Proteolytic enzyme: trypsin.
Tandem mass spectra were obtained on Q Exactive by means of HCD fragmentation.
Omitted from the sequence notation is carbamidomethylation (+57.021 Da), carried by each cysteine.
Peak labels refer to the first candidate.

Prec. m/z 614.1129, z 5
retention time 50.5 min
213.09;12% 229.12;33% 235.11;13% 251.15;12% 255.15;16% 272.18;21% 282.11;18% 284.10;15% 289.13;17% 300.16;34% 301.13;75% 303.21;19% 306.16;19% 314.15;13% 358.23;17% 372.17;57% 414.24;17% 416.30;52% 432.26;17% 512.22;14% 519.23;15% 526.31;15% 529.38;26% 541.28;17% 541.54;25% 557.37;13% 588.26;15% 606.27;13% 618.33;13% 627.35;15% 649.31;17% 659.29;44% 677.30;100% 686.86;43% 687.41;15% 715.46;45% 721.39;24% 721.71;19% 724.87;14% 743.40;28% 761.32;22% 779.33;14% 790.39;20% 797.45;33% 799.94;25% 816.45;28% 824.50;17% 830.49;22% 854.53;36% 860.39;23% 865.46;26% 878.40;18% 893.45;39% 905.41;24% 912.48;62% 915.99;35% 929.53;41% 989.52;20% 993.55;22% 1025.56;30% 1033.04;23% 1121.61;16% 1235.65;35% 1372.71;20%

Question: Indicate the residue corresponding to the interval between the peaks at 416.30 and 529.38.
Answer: Gap of 113.08 observed, consistent with residue mass 113.08 for leucine or isoleucine (L/I).

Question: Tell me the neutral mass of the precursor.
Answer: The neutral mass is 3065.528 Da, from (m/z − 1.00728) × 5.

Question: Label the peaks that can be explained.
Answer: 303.21 [y(2) +KR]; 416.30 [y(3) +I]; 529.38 [y(4) +I]; 715.46 [y(5) +W]; 358.23 [y(5)(2+)]; 830.49 [y(6) +D]; 993.55 [y(7) +Y]; 1121.61 [y(8) +Q]; 1235.65 [y(9) +N]; 618.33 [y(9)(2+)]; 1372.71 [y(10) +H]; 686.86 [y(10)(2+)]; 743.40 [y(11)(2+) +L]; 799.94 [y(12)(2+) +I]; 865.46 [y(13)(2+) +M]; 915.99 [y(14)(2+) +T]; 989.52 [y(15)(2+) +F]; 1033.04 [y(16)(2+) +S]; 301.13 [b(2) +YH]; 372.17 [b(3) +A]; 519.23 [b(4) +F]; 606.27 [b(5) +S]; 677.30 [b(6) +A]; 790.39 [b(7) +I]; 905.41 [b(8) +D]; 649.31 [b(17)(3+)]; 588.26 [b(5)-H2O]; 659.29 [b(6)-H2O]; 213.09 [internal-DP]; 229.12 [internal-ID]; 235.11 [internal-FS]; 251.15 [internal-LH]; 300.16 [internal-AID]

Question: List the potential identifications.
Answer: YHAFSAIDPSFTMILHNQYDWIIKR, probability 0.99

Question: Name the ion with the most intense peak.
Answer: The ion b(6) accounts for m/z 677.30: the first 6 residues (YHAFSA), charge 1+.